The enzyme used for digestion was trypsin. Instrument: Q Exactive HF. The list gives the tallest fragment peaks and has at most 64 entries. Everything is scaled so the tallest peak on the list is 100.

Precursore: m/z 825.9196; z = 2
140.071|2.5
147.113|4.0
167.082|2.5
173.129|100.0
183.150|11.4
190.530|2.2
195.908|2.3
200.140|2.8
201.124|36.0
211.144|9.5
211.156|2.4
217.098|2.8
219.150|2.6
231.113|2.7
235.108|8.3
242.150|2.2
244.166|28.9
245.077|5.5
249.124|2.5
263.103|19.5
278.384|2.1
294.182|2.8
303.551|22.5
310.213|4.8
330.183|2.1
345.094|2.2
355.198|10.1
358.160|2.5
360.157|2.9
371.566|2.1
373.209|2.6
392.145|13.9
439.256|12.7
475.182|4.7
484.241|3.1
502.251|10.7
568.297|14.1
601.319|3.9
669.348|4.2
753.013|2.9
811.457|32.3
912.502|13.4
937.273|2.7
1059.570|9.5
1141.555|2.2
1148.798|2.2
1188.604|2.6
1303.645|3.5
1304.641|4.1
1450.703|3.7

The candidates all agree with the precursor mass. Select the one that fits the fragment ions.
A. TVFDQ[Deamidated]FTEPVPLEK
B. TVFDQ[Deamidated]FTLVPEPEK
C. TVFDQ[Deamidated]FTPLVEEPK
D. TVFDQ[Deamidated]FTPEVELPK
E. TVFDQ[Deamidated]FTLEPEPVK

C; TVFDQ[Deamidated]FTPLVEEPK.

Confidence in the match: near certain, 99%
Fragment ions:
147.113 → y1
173.129 → a2
183.150 → internal PL-CO
201.124 → b2
211.144 → internal PL
231.113 → internal FT-H2O
235.108 → internal FD-CO
244.166 → y2
245.077 → internal DQ[Deamidated]
249.124 → internal FT
263.103 → internal FD
310.213 → internal PLV
330.183 → b3-H2O
355.198 → y3-H2O
358.160 → internal VEE
373.209 → y3
392.145 → internal FDQ[Deamidated]
439.256 → internal PLVE
484.241 → y4-H2O
502.251 → y4
568.297 → internal PLVEE
601.319 → y5
811.457 → y7
912.502 → y8
1059.570 → y9
1188.604 → y10
1303.645 → y11
1304.641 → y11 iso1
1450.703 → y12